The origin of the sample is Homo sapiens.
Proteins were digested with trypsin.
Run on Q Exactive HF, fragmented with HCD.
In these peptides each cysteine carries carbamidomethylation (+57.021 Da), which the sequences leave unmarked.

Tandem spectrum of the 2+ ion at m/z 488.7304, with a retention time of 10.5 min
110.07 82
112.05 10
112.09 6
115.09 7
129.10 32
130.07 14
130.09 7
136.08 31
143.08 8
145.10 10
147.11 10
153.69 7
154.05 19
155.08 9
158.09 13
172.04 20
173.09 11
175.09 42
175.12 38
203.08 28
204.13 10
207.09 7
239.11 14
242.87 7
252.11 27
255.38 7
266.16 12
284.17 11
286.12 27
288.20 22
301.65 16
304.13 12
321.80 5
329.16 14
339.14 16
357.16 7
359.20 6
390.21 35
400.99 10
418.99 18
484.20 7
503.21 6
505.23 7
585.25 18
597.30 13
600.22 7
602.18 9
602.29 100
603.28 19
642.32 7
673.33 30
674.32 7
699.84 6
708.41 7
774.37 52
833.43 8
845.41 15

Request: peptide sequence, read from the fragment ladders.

The 2+ precursor at m/z 488.7304 corresponds to a neutral mass of 975.446 Da.

Series: y; read from: C-terminus; start: water plus a proton (19.018):
y1 175.12: +156.10 = R
y3 390.21: +215.09 = tentatively N + T, or Q + S, order unknown
y4 505.23: +115.02 = D
y5 602.29: +97.06 = P
y6 673.33: +71.04 = A
y7 774.37: +101.04 = T
y8 845.41: +71.04 = A
End of the y ladder to MH+: 131.04 = M

b series, read from the N-terminus, starting from a proton (1.007):
b2 203.08: +202.07 = tentatively A + M, or D + S, order unknown
b3 304.13: +101.05 = T

These singly charged ions give only part of the sequence: MATAPD<215.09>R.

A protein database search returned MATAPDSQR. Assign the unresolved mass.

- SQ: calculated 215.091, observed 215.09
Total: 975.444 Da calculated, 975.446 Da from the precursor.

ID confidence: secure, 99%
Fragment annotation:
imm. R-NH3	112.09
internal AT-CO	145.10
internal AT-H2O	155.08
y1-NH3	158.09
internal AT	173.09
a2	175.09
y1	175.12
b2	203.08
b3-H2O	286.12
y5 2+	301.65
b3	304.13
b4-H2O	357.16
y3	390.21
y4	505.23
y5	602.29
y6	673.33
y7	774.37
y8	845.41